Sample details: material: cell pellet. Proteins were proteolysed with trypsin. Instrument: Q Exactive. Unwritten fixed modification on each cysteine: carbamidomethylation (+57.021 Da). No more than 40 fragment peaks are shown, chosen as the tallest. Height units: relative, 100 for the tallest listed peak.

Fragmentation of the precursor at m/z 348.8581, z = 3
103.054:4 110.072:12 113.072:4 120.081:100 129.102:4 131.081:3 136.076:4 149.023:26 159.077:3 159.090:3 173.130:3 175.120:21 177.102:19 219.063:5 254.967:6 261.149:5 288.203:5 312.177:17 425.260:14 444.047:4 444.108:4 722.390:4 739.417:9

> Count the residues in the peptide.
10 residues in total.

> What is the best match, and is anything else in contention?
TGFGGSILHR
Conf.: 99%

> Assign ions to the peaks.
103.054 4 none
110.072 12 imm H
113.072 4 none
120.081 100 imm F
129.102 4 none
131.081 3 a2+
136.076 4 none
149.023 26 none
159.077 3 b2+
159.090 3 none
173.130 3 none
175.120 21 y1+
177.102 19 none
219.063 5 none
254.967 6 none
261.149 5 none
288.203 5 none
312.177 17 y2+
425.260 14 y3+
444.047 4 none
444.108 4 none
722.390 4 y7-NH3+
739.417 9 y7+

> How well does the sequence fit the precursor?
Referenced to the computed m/z of 348.8577, the error is +1.2 ppm.

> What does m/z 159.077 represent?
The peak at m/z 159.077 is assigned to b2+, which represents the first 2 residues (TG), charge 1+.

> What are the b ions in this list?
b2.

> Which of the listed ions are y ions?
y1, y2, y3 and y7.